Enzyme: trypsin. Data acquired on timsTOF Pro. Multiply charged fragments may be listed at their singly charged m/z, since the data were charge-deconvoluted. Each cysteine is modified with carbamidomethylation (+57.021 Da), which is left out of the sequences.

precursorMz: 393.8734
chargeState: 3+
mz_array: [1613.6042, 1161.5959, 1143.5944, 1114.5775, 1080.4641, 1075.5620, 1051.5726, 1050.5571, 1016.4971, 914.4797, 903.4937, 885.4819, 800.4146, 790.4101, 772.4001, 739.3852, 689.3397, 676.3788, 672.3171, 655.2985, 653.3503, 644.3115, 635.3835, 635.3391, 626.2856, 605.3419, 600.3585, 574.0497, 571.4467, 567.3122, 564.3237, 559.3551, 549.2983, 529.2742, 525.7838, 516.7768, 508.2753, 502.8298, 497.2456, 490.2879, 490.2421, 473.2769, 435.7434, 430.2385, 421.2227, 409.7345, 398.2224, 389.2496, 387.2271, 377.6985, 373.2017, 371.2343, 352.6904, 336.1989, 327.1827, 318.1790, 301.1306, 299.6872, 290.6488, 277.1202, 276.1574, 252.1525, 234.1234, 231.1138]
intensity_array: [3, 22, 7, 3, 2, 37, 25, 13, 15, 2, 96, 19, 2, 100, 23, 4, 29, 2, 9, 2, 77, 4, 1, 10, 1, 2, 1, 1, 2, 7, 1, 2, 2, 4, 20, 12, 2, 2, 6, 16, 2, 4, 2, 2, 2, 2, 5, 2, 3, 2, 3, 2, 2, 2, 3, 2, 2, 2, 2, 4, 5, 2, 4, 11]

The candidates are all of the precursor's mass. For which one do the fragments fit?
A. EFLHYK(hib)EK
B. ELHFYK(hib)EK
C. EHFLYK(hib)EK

Final answer: A, EFLHYK(hib)EK.

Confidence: good, 90%
Labelled peaks: y2 = 276.1574; y3 = 490.2879; y4 = 653.3503; y4^2 = 327.1827; y5 = 790.4101; y6 = 903.4937; y7 = 1050.5571; y7^2 = 525.7838; b2 = 277.1202; y4-18 = 635.3391; y4-18^2 = 318.1790; y5-18 = 772.4001; y6-18 = 885.4819; y7-18^2 = 516.7768; b5-18 = 672.3171; internal HY = 301.1306; internal FLH = 398.2224